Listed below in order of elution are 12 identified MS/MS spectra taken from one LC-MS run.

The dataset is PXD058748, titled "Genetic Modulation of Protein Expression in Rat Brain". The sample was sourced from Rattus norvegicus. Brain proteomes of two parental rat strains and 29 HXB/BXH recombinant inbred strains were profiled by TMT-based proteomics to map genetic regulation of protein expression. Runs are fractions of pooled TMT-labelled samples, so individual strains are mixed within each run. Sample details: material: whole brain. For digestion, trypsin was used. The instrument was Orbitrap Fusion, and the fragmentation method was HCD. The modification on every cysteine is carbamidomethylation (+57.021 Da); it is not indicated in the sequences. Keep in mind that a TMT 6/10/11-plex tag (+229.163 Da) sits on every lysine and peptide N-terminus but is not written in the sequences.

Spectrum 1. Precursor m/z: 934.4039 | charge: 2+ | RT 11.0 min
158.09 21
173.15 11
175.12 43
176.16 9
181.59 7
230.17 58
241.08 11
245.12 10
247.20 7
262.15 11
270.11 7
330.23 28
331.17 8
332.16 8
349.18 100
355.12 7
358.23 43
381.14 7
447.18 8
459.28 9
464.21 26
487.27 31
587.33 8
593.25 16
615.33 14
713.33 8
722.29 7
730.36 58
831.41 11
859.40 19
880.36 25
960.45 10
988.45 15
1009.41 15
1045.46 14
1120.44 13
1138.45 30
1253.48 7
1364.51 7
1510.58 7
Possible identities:
1. QEQDEEGTEEDSSR: very high
Organism: Rattus norvegicus
Measured neutral mass: 1866.793 Da
Fragment ions:
158.09: y1-NH3
175.12: y1
230.17: cleaved tag
245.12: y2-NH3
262.15: y2
330.23: a1
331.17: y3-H2O
332.16: y3-NH3
349.18: y3
358.23: b1
447.18: y4-NH3
459.28: a2
464.21: y4
487.27: b2
587.33: a3
593.25: y5
615.33: b3
713.33: b4-NH3
722.29: y6
730.36: b4
831.41: a5
859.40: b5
880.36: y8
960.45: a6
988.45: b6
1009.41: y9
1045.46: b7
1120.44: y10-H2O
1138.45: y10
1253.48: y11
1364.51: y12-NH3
1510.58: y13

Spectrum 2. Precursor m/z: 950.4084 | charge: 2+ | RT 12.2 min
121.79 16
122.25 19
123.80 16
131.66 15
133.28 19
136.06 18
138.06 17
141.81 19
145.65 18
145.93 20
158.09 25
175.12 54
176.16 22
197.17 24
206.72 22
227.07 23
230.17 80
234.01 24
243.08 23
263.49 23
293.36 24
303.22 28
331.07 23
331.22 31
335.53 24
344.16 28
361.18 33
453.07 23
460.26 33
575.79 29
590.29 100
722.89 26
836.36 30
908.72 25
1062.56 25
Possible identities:
1. TESECTEEDQTGER: high
Organism: Rattus norvegicus
Measured neutral mass: 1898.802 Da
Fragment ions:
158.09: y1-NH3
175.12: y1
230.17: cleaved tag
303.22: a1
331.22: b1
344.16: y3-NH3
361.18: y3
460.26: b2
590.29: y5
836.36: b5

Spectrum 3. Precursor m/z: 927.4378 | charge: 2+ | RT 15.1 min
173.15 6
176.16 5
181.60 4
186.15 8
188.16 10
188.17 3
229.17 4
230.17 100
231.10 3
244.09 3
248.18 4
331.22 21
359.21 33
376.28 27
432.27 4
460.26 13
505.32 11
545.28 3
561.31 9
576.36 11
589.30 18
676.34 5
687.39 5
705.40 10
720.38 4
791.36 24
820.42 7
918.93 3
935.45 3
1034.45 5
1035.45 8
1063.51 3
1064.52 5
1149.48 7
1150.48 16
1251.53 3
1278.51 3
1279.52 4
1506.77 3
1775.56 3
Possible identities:
1. ETESDQDDEAEK: very high
Organism: Rattus norvegicus
Measured neutral mass: 1852.861 Da
Fragment ions:
230.17: cleaved tag
231.10: int(TE)
244.09: int(DQ)
331.22: a1
359.21: b1
376.28: y1
432.27: a2
460.26: b2
505.32: y2
561.31: a3
576.36: y3
589.30: b3
676.34: b4
687.39: y4-H2O
705.40: y4
791.36: b5
820.42: y5
935.45: y6
1034.45: b7
1063.51: y7
1149.48: b8
1278.51: b9
1279.52: b9 isotope

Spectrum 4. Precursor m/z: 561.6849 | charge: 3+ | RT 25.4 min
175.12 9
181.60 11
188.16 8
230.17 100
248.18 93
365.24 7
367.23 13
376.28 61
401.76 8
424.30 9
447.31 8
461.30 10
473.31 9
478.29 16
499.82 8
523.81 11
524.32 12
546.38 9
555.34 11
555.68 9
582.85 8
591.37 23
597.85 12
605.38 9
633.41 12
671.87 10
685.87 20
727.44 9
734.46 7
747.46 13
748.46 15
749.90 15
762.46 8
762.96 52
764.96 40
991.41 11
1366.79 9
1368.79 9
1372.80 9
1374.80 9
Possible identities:
1. GKGTFTSGLK: very high
Measured neutral mass: 1682.033 Da
Fragment ions:
230.17: cleaved tag
376.28: y1
401.76: b4^2
546.38: y3
555.68: precursor-H2O^3
597.85: b8^2
633.41: y4
734.46: y5

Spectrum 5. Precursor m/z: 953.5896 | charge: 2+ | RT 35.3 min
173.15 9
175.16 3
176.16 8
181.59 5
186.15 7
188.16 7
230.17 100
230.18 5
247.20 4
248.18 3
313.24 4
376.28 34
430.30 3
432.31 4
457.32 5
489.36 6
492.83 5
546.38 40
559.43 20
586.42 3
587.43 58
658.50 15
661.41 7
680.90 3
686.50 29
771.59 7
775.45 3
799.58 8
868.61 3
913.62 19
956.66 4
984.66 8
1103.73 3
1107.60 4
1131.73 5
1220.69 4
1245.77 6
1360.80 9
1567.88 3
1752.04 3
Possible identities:
1. KVINAFNDGLK: very high
Measured neutral mass: 1905.165 Da
Fragment ions:
230.17: cleaved tag
376.28: y1
489.36: y2
492.83: b5^2
546.38: y3
559.43: a1
587.43: b1
658.50: a2
661.41: y4
680.90: b8^2
686.50: b2
771.59: a3
775.45: y5
799.58: b3
913.62: b4
956.66: a5
984.66: b5
1103.73: a6
1107.60: y8
1131.73: b6
1220.69: y9
1245.77: b7
1360.80: b8

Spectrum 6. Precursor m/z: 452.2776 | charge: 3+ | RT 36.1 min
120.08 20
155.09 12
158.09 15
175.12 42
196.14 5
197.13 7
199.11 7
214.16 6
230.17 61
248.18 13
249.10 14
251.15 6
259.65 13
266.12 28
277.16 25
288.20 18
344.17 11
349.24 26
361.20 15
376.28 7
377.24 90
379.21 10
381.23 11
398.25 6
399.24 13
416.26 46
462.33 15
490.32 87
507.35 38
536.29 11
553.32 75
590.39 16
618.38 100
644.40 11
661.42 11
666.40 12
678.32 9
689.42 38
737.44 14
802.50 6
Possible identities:
1. FLQAIHQLR: very high
Measured neutral mass: 1353.811 Da
Fragment ions:
120.08: imm F
158.09: y1-NH3
175.12: y1
230.17: cleaved tag
251.15: int(IH)
266.12: int(HQ)
277.16: y4^2
288.20: y2
349.24: a1
377.24: b1
379.21: int(IHQ)
398.25: y3-H2O
399.24: y3-NH3
416.26: y3
462.33: a2
490.32: b2
536.29: y4-NH3
553.32: y4
590.39: a3
618.38: b3
661.42: a4
666.40: y5
689.42: b4
737.44: y6
802.50: b5

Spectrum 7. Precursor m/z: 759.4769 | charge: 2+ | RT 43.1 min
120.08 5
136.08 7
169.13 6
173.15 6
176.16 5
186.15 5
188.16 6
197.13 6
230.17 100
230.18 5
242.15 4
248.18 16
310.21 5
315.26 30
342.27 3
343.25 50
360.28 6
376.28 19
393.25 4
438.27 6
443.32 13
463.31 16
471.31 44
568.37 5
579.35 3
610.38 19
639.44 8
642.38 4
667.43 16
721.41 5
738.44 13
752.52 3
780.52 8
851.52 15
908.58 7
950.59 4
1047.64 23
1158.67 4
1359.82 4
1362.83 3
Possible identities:
1. LQPVLQFSK: very high
Organism: Rattus norvegicus
Measured neutral mass: 1516.939 Da
Fragment ions:
120.08: imm F
169.13: int(PV-CO)
197.13: int(PV)
230.17: cleaved tag
242.15: int(LQ)
310.21: int(PVL)
315.26: a1
343.25: b1
376.28: y1
438.27: int(QPVL)
443.32: a2
463.31: y2
471.31: b2
568.37: b3
579.35: y8-H2O^2
610.38: y3
639.44: a4
667.43: b4
721.41: y4-NH3
738.44: y4
752.52: a5
780.52: b5
851.52: y5
908.58: b6
950.59: y6
1047.64: y7
1158.67: y8-NH3

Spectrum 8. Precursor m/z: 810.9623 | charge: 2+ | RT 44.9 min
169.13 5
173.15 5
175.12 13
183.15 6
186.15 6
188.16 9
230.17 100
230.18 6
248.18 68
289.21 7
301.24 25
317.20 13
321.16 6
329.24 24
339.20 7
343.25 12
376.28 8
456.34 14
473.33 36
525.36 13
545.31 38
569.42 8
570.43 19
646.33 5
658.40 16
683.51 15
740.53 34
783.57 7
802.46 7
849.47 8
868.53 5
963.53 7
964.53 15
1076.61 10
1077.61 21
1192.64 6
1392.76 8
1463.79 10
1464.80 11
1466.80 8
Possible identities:
1. SIDLPIQSSLYR: high
Organism: Rattus norvegicus
Measured neutral mass: 1619.910 Da
Fragment ions:
175.12: y1
230.17: cleaved tag
289.21: a1
317.20: b1
321.16: y2-NH3
545.31: b3
658.40: b4
868.53: b6
963.53: y8
1076.61: y9

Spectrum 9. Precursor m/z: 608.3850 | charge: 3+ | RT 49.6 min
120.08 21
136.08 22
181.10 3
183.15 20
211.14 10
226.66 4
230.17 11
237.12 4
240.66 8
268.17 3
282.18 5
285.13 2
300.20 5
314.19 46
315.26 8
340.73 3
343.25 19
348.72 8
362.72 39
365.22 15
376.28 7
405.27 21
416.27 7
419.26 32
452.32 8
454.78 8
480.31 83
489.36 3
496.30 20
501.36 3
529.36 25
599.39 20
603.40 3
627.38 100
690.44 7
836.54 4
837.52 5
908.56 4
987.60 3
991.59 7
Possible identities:
1. VSLPPIPTVSNIK: high
Organism: Rattus norvegicus
Measured neutral mass: 1822.133 Da
Fragment ions:
230.17: cleaved tag
376.28: y1
416.27: b2
489.36: y2
501.36: a3
529.36: b3
603.40: y3
690.44: y4
836.54: b6
987.60: y7

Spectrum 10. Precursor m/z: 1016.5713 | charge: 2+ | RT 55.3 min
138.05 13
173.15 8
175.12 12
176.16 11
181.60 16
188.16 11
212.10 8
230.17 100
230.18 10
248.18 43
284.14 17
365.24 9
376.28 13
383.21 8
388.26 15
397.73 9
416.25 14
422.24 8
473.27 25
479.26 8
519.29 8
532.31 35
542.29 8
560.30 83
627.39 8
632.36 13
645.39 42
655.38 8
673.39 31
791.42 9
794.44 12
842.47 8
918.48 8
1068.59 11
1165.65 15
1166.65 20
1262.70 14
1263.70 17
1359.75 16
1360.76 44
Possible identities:
1. WGSLPPPGGLGGPWVAVR: high
Organism: Rattus norvegicus
Measured neutral mass: 2031.128 Da
Fragment ions:
175.12: y1
212.10: int(PGG)
230.17: cleaved tag
383.21: int(PWV)
388.26: a1
416.25: b1
422.24: int(PPGGL)
473.27: b2
479.26: int(PPGGLG)
519.29: int(PPPGGL)
532.31: a3
542.29: b3-H2O
560.30: b3
645.39: a4
655.38: b4-H2O
673.39: b4
1068.59: y11
1165.65: y12
1166.65: y12 isotope
1262.70: y13
1263.70: y13 isotope
1359.75: y14

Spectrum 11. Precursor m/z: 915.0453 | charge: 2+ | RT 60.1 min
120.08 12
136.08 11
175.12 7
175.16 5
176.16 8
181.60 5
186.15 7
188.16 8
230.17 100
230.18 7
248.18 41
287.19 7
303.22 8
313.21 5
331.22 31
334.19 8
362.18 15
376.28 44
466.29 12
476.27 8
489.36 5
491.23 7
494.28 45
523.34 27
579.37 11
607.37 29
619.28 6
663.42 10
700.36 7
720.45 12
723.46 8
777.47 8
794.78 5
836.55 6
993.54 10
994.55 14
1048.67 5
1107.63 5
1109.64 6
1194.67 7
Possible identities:
1. TYLLGTDLSIFK: very high
Organism: Rattus norvegicus
Measured neutral mass: 1828.076 Da
Fragment ions:
120.08: imm F
136.08: imm Y
230.17: cleaved tag
303.22: a1
331.22: b1
376.28: y1
466.29: a2
476.27: b2-H2O
494.28: b2
523.34: y2
579.37: a3
607.37: b3
720.45: b4
723.46: y4
777.47: b5
836.55: y5
993.54: b7
1109.64: y8

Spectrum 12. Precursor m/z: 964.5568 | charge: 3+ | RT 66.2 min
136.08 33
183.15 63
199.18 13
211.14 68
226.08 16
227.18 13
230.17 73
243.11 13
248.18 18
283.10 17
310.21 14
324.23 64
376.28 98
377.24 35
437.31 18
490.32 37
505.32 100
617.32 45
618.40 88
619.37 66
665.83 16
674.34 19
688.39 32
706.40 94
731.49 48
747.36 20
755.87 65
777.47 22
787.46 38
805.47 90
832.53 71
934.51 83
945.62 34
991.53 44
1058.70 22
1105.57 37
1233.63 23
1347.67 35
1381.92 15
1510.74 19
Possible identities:
1. FLESVEGNQNYPLLLLTLLEK: very high
Organism: Rattus norvegicus
Measured neutral mass: 2890.649 Da
Fragment ions:
136.08: imm Y
183.15: int(PL-CO)
199.18: int(LL-CO)
211.14: int(PL)
227.18: int(LL)
230.17: cleaved tag
243.11: int(NQ)
324.23: int(PLL)
376.28: y1
377.24: b1
437.31: int(PLLL)
490.32: b2
505.32: y2
618.40: y3
619.37: b3
688.39: b4-H2O
706.40: b4
731.49: y4
777.47: a5
787.46: b5-H2O
805.47: b5
832.53: y5
934.51: b6
945.62: y6
991.53: b7
1058.70: y7
1105.57: b8
1233.63: b9
1347.67: b10
1381.92: y10
1510.74: b11